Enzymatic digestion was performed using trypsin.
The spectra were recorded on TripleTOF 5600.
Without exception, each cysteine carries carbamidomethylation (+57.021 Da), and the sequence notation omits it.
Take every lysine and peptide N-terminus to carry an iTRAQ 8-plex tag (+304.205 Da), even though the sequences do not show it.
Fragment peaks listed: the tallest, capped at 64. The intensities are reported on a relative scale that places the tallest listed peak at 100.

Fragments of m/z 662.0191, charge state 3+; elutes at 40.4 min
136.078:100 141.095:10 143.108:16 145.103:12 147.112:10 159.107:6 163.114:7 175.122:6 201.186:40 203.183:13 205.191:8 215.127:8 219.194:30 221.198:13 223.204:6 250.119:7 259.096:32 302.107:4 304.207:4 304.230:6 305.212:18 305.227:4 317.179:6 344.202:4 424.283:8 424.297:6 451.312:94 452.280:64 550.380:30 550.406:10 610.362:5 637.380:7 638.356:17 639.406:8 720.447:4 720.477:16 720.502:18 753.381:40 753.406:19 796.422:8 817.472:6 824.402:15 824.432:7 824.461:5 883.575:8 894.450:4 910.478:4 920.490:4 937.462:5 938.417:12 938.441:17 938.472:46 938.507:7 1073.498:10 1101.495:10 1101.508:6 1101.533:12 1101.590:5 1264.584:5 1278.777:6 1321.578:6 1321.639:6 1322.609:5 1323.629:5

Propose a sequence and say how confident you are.
FWDANYYGLVK
Probability correct: 0.99

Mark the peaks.
451.312 [y1], 550.380 [y2], 720.502 [y4], 452.280 [b1], 638.356 [b2], 753.381 [b3], 824.432 [b4], 938.472 [b5], 1101.533 [b6], 1264.584 [b7], 1321.639 [b8], 424.283 [a1], 610.362 [a2], 796.422 [a4], 136.078 [Imm-Y], 305.212 [tag ion]